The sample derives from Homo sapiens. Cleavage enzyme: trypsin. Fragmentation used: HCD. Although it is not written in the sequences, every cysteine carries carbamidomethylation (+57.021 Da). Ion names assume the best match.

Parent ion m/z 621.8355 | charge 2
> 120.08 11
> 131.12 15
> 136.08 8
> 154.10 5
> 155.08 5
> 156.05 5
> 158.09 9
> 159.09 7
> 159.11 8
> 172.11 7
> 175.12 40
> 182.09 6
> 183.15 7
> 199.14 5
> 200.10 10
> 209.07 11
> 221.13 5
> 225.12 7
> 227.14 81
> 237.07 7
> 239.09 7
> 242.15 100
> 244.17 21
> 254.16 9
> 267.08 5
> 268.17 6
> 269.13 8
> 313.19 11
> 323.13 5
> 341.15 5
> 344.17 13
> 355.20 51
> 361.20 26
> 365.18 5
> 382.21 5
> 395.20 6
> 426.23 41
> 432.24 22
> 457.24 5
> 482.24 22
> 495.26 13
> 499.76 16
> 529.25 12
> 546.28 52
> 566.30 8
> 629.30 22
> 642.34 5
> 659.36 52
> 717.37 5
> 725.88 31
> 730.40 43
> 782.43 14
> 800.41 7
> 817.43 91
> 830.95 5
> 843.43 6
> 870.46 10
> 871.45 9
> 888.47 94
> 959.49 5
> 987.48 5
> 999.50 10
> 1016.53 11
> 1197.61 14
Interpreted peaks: y1 175.12; y2 361.20; y3 432.24; y4 546.28; y5 659.36; y6 730.40; y7 817.43; y8 888.47; y9 1016.53; b2 227.14; b3 355.20; b4 426.23; y1-NH3 158.09; y2-NH3 344.17; y4-NH3 529.25; y5-NH3 642.34; y7-NH3 800.41; y8-H2O 870.46; y8-NH3 871.45; y9-NH3 999.50; y9-H2O++ 499.76; b5-H2O 495.26; b6-H2O 566.30; a2 199.14; int QA-CO 172.11; int QA 200.10; int LQ 242.15; int LQA 313.19; imm W 159.09
Likeliest peptide: [Acetyl]-ALQASALNAWR
Assignment confidence: 0.99
Lower-ranked matches: none
Chemical formula: C55H87N17O16 | Theoretical neutral mass: 1241.6517 Da | Precursor mass error: +3.8 ppm | Share of listed intensity explained: 73% | Bonds covered: 9 of 10